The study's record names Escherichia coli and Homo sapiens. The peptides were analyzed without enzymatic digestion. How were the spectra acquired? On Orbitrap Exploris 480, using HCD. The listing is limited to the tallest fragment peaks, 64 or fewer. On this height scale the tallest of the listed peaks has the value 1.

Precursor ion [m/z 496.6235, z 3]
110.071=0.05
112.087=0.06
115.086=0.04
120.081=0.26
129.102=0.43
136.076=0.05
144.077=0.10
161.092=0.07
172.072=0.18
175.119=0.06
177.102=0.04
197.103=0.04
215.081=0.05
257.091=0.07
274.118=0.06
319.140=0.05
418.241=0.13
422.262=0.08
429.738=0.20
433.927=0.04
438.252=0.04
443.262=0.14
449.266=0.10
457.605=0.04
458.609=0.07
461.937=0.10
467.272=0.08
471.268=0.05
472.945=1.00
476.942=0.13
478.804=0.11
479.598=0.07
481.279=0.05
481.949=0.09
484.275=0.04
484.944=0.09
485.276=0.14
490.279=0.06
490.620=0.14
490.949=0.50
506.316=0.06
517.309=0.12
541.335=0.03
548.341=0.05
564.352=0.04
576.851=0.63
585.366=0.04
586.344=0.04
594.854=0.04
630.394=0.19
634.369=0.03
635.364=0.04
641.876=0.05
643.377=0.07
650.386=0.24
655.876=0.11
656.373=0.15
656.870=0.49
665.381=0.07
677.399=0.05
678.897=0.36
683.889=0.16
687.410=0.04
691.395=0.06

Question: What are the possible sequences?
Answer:
1. NGFGRIGRLVTRAA, probability 99%

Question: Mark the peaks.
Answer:
112.087 → imm R-NH3
120.081 → imm F
144.077 → a2
161.092 → y2
172.072 → b2
319.140 → b3
418.241 → y4
422.262 → y8++
429.738 → b8++
458.609 → y13+++
478.804 → y9++
490.620 → precursor-H2O+++
490.949 → precursor-NH3+++
517.309 → y5
548.341 → y10-NH3++
576.851 → y11-NH3++
585.366 → y11++
586.344 → b11++
630.394 → y6
650.386 → y12-NH3++
655.876 → b12-NH3++
656.373 → b12-NH3++ iso1
678.897 → y13-NH3++
687.410 → y13++
691.395 → b13-NH3++